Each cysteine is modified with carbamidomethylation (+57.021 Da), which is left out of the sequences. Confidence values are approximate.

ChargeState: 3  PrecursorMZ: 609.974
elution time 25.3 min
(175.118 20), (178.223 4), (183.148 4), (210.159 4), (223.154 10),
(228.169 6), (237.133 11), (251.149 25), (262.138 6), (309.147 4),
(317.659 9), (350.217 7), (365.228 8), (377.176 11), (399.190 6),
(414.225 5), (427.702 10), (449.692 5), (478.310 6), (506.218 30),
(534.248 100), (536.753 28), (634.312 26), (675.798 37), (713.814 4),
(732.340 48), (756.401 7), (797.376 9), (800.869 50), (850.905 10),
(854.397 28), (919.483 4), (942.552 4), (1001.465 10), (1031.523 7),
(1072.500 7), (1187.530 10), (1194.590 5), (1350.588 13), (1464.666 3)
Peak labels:
175.118 y1 +R
377.176 y3 +SD
506.218 y4 +E
634.312 y5 +K
317.659 y5^2
797.376 y6 +Y
399.190 y6^2
854.397 y7 +G
427.702 y7^2
1001.465 y8 +F
1072.500 y9 +A
536.753 y9^2
1187.530 y10 +D
1350.588 y11 +Y
675.798 y11^2
732.340 y12^2 +L
800.869 y13^2 +H
534.248 y13^3
228.169 b2 +KV
365.228 b3 +H
478.310 b4 +L
756.401 b6 +YD
414.225 b7^2 +A
1031.523 b9 +FG
1194.590 b10 +Y
309.147 y5-NH3^2
210.159 b2-H2O
223.154 internal HL-CO
237.133 internal VH
251.149 internal HL
350.217 internal VHL
Assignment: KVHLYDAFGYKESDR
Est. probability: 99%
Modifications: none | Formula: C83H122N22O25 | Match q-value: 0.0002 | Source protein: Nitrilase/cyanide hydratase and apolipoprotein N-acyltransferase (MSMEG_3347, A0QXL6) | Location: 112-126 | Species: Mycolicibacterium smegmatis

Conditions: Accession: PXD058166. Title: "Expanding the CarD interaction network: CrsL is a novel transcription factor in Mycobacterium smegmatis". Species of origin: Mycolicibacterium smegmatis. Anti-FLAG M2 resin immunoprecipitation from lysates, elution with 3x FLAG peptide, tryptic digestion; nanoLC on Acclaim PepMap100 50 cm column coupled to Orbitrap Fusion Lumos, label-free. Experimental condition: material: cells; genotype: CarD-FLAG; treatment: anhydrotetracycline induction; dose: 1 ng/mL anhydrotetracycline; time: stationary phase (24 h); medium: Middlebrook 7H9 with 0.2% glycerol and 0.05% Tween 80; extract: anti-FLAG immunoprecipitation eluate. Proteins were proteolysed with trypsin. For these measurements the instrument was Orbitrap Fusion Lumos and fragmentation was done by HCD.